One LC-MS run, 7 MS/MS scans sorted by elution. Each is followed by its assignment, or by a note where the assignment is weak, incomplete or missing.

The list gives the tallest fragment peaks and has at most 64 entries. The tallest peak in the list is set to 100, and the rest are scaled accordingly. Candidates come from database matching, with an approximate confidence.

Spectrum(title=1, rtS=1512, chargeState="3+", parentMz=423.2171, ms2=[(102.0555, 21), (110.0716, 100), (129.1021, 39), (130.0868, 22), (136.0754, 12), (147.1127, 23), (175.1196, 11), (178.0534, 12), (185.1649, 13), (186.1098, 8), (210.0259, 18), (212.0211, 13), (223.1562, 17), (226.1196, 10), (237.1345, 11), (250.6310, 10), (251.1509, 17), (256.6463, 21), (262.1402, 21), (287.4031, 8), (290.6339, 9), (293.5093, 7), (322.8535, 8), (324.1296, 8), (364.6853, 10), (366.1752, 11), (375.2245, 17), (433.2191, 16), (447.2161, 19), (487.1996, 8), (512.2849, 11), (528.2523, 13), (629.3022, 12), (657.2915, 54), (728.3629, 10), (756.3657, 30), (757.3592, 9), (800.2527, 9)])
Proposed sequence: GGRQEEVHIDK [99%]
Calculated monoisotopic mass: 1266.6317 Da
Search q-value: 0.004
Peak identities:
- 102.06: imm E
- 110.07: imm H
- 129.10: y1-H2O
- 130.09: y1-NH3
- 147.11: y1
- 223.16: int(HI-CO)
- 237.13: int(VH)
- 251.15: int(HI)
- 256.65: y4²⁺
- 262.14: y2
- 366.18: int(EVH)
- 375.22: y3
- 447.22: b8²⁺
- 512.28: y4
- 528.25: b5
- 629.30: a6
- 657.29: b6
- 756.37: b7

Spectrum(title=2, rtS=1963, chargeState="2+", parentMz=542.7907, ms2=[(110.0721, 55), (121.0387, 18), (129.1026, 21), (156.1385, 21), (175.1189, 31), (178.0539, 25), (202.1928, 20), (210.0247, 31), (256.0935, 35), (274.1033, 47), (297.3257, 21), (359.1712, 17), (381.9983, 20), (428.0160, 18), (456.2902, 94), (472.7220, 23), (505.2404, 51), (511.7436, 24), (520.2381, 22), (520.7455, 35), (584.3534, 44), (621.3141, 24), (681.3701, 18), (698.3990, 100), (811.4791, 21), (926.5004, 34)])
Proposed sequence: ASDLNQPAIR [99%]
Calculated monoisotopic mass: 1083.5673 Da
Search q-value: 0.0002
Peak identities:
- 175.12: y1
- 256.09: b3-H2O
- 274.10: b3
- 456.29: y4
- 584.35: y5
- 681.37: y6-NH3
- 698.40: y6
- 811.48: y7
- 926.50: y8

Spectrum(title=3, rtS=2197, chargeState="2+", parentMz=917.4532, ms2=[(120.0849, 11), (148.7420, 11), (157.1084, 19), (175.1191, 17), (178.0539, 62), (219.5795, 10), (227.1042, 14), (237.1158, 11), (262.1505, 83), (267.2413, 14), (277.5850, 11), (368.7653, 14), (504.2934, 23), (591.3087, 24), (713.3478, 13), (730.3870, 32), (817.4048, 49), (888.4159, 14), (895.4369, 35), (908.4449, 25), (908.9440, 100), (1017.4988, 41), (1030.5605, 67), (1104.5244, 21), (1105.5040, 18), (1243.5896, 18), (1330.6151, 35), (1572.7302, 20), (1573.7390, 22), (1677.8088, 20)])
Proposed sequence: RYALPEGTEPETVESR [90%]
Calculated monoisotopic mass: 1832.8905 Da
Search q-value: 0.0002
Peak identities:
- 157.11: y1-H2O
- 175.12: y1
- 227.10: int(PE)
- 262.15: y2
- 504.29: b4
- 591.31: y5
- 730.39: b6
- 817.40: y7
- 908.44: p-H2O²⁺
- 908.94: p-NH3²⁺
- 1017.50: b9
- 1104.52: y10
- 1243.59: b11
- 1330.62: y12
- 1677.81: y15

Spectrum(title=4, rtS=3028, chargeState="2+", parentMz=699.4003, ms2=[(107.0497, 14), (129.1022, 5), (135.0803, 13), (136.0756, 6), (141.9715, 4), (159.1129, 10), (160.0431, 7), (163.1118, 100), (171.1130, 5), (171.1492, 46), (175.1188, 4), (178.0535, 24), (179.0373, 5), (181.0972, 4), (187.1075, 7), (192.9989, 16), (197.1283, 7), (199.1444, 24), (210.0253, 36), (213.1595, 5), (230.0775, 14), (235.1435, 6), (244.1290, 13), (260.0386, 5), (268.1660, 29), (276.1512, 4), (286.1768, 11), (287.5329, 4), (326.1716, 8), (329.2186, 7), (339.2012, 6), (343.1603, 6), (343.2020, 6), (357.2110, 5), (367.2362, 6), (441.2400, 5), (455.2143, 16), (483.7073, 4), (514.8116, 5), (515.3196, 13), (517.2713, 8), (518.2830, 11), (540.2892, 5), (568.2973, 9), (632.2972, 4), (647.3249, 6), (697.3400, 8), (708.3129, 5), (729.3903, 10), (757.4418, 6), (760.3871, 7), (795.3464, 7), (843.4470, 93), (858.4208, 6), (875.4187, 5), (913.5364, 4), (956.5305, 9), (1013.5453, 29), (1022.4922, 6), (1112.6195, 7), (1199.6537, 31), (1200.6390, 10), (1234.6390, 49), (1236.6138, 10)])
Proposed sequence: VVSVGIPVEELEK [99%]
Calculated monoisotopic mass: 1396.7813 Da
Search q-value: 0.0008
Peak identities:
- 129.10: y1-H2O
- 171.15: a2
- 199.14: b2
- 244.13: int(SVG)
- 268.17: b3-H2O
- 286.18: b3
- 326.17: int(PVE)
- 357.21: int(SVGI)
- 367.24: b4-H2O
- 455.21: int(PVEE)
- 518.28: y4
- 568.30: int(PVEEL)
- 647.32: y5
- 697.34: int(PVEELE)
- 843.45: y7
- 956.53: y8
- 1013.55: y9
- 1112.62: y10
- 1199.65: y11
Likely co-fragmented peptide: DNLAAGVLEPAISK (2+, m/z 699.39): b2 230.08, b3 343.16, y5 515.32, y7 757.44, y9 913.54

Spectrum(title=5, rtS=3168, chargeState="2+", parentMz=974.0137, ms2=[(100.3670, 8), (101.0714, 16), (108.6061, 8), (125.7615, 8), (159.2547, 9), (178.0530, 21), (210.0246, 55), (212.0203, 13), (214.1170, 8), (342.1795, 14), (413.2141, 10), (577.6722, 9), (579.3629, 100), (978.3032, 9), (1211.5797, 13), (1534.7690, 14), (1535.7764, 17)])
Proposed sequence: NVQAPLLSVDTDDPPPLR [90%]
Calculated monoisotopic mass: 1946.0109 Da
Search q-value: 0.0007
Peak identities:
- 101.07: imm Q
- 214.12: b2
- 342.18: b3
- 413.21: b4
- 579.36: y5
- 1211.58: y11

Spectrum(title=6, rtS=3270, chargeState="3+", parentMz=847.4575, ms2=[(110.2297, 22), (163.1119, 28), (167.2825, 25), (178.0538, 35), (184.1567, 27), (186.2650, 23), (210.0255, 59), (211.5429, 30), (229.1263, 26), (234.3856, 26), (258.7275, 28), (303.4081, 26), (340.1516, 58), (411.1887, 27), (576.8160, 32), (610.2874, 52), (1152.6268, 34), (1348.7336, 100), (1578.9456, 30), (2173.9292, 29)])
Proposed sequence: [-17.0265]-QEVAQAATPLSIPVPEGVDKPVSPK [60%]
Peak identities:
- 340.15: b3
- 411.19: b4
- 576.82: y11²⁺
- 610.29: b6
- 1152.63: y11
- 1348.73: y13

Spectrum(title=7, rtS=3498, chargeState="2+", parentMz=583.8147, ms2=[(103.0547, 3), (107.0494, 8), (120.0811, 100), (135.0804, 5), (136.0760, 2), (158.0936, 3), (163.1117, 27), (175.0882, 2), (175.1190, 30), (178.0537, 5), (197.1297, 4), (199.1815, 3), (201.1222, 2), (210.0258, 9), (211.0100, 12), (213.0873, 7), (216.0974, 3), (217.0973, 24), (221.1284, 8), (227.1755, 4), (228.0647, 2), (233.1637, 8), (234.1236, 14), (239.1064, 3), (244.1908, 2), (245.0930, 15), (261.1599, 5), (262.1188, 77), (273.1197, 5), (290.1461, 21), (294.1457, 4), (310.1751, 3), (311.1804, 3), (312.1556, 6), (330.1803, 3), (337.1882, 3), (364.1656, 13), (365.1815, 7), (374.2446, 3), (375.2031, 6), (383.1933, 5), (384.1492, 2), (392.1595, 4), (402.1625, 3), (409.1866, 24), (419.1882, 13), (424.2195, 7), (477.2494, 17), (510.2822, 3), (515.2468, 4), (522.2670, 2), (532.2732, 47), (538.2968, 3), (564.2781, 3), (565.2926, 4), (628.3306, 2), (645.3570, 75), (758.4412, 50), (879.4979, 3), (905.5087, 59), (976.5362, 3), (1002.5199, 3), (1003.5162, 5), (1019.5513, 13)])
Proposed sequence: FNFLILEDR [99%]
Calculated monoisotopic mass: 1165.6132 Da
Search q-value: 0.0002
Peak identities:
- 120.08: imm F
- 158.09: y1-NH3
- 175.12: y1
- 199.18: int(LI-CO)
- 227.18: int(LI)
- 233.16: int(FL-CO)
- 234.12: a2
- 245.09: b2-NH3
- 261.16: int(FL)
- 262.12: b2
- 273.12: y2-NH3
- 290.15: y2
- 374.24: int(FLI)
- 375.20: int(NFL)
- 392.16: b3-NH3
- 402.16: y3-NH3
- 409.19: b3
- 419.19: y3
- 510.28: y8²⁺
- 515.25: y4-NH3
- 522.27: b4
- 532.27: y4
- 628.33: y5-NH3
- 645.36: y5
- 758.44: y6
- 905.51: y7
- 1002.52: y8-NH3
- 1019.55: y8

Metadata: Cleavage enzyme: trypsin. Acquisition: HCD on Q Exactive.